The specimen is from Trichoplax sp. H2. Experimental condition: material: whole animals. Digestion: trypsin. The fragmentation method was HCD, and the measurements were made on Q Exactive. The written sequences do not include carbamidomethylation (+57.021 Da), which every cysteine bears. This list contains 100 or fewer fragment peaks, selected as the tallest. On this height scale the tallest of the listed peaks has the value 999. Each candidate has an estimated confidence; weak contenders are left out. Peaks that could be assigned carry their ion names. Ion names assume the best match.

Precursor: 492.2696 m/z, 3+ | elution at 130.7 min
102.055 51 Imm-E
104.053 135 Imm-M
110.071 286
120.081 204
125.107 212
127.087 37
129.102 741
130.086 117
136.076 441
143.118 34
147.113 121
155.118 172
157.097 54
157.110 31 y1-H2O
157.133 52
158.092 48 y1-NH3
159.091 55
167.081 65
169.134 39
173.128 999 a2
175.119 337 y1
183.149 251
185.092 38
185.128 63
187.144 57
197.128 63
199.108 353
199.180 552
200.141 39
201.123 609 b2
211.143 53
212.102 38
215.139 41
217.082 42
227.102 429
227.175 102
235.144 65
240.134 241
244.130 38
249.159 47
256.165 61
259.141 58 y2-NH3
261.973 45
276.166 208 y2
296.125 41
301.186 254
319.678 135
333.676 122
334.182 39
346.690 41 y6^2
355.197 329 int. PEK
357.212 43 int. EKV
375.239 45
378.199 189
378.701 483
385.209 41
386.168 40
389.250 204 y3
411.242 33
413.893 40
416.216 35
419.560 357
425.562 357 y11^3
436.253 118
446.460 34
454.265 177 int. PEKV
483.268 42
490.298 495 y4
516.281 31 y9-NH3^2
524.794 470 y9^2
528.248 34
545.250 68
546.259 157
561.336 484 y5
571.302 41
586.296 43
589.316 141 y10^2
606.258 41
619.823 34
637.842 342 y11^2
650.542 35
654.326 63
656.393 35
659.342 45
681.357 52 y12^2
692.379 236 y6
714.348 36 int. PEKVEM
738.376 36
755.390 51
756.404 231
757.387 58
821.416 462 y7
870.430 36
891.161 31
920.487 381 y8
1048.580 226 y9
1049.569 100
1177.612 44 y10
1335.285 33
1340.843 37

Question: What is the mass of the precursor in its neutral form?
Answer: 1473.787 Da, calculated as (m/z − 1.00728) × 3.

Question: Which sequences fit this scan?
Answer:
#1 LSPEKVEMATLTR: very high